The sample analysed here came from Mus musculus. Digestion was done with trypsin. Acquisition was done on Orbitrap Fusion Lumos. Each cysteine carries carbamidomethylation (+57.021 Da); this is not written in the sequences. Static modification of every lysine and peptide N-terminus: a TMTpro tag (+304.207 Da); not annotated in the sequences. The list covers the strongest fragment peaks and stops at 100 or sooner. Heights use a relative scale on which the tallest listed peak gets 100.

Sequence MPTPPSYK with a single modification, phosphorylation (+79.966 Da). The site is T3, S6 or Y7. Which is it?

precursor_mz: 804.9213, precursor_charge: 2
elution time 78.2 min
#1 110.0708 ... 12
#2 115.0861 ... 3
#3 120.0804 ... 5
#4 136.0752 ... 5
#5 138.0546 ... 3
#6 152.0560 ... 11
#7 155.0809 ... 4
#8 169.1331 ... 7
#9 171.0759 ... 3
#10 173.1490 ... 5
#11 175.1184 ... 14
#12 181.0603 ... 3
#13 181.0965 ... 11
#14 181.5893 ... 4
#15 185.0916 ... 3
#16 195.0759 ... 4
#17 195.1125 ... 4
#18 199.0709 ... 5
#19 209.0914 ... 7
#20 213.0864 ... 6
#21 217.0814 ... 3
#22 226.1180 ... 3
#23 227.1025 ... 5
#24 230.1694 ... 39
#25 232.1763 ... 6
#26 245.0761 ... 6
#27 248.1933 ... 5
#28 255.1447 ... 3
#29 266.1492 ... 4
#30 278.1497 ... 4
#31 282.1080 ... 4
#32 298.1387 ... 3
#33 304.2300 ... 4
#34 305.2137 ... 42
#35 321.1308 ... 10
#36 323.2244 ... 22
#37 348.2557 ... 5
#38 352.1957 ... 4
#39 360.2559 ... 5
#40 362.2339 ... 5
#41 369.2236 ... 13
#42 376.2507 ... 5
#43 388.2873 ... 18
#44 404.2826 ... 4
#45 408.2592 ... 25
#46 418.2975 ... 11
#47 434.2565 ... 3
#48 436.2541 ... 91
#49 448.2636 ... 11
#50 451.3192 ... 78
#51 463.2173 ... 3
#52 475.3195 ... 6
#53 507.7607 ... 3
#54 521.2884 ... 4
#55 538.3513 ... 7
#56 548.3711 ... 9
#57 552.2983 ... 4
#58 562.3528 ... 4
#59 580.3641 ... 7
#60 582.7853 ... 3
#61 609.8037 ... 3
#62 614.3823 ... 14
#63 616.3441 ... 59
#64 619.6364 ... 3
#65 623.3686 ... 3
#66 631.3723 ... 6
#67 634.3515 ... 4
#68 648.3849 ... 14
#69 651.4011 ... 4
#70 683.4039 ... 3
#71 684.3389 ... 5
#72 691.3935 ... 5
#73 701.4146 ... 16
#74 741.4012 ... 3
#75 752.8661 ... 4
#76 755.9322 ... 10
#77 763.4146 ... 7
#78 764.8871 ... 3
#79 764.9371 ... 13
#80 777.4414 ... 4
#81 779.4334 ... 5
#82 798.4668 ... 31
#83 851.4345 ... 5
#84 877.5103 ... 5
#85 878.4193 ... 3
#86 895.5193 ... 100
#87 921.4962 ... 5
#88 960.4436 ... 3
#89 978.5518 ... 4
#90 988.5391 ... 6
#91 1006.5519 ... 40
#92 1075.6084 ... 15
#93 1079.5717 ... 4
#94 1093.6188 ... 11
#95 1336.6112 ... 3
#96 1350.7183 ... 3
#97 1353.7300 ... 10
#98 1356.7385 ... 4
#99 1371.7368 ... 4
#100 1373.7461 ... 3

T3 carries the modification: MPT(ph)PPSYK. Checked against y3 at 701.4146, y4 at 798.4668 and y5 at 895.5193: T3 fits, no fit for S6. A modification at T3 accounts for y3 at 701.4146, y4 at 798.4668 and y5 at 895.5193, whereas one at Y7 does not.

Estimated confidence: 0.99
What each peak is:
136.0752 imm(Y)
185.0916 int. PS
195.1125 int. PP
305.2137 cleaved tag
408.2592 a1
436.2541 b1
448.2636 y5^2+
451.3192 y1
614.3823 y2
616.3441 b3-H3PO4
683.4039 y3-H2O
701.4146 y3
755.9322 precursor-H3PO4^2+
798.4668 y4
877.5103 y5-H2O
895.5193 y5
978.5518 y6-H3PO4
1075.6084 y7-H3PO4